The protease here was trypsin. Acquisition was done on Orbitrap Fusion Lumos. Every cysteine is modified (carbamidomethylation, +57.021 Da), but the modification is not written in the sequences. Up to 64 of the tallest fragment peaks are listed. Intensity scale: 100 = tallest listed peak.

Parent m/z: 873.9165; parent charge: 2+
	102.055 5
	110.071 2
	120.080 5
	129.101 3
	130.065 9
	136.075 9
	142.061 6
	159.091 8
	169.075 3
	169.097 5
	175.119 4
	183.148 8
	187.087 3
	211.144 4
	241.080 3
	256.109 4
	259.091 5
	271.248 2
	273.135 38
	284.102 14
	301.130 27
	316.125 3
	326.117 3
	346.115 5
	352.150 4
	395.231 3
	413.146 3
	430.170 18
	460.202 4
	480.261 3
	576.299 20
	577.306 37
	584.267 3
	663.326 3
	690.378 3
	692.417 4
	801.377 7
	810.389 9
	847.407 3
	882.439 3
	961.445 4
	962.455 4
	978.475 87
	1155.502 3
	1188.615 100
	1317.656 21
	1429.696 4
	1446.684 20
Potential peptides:
#1 NWEEPIPAFSSWQR - very high, 99%
Monoisotopic mass: 1745.8162 Da | Mass error: +1.3 ppm
Fragment assignments: 102.055 is immonium E, 120.080 is immonium F, 159.091 is immonium W, 169.097 is int. PA, 175.119 is y1, 183.148 is int. PI-CO, 211.144 is int. PI, 241.080 is int. EE-H2O, 259.091 is int. EE, 273.135 is a2, 284.102 is b2-NH3, 301.130 is b2, 413.146 is b3-NH3, 430.170 is b3, 576.299 is y4, 663.326 is y5, 810.389 is y6, 961.445 is y8-NH3, 962.455 is y8-NH3 iso1, 978.475 is y8, 1188.615 is y10, 1317.656 is y11, 1429.696 is y12-NH3, 1446.684 is y12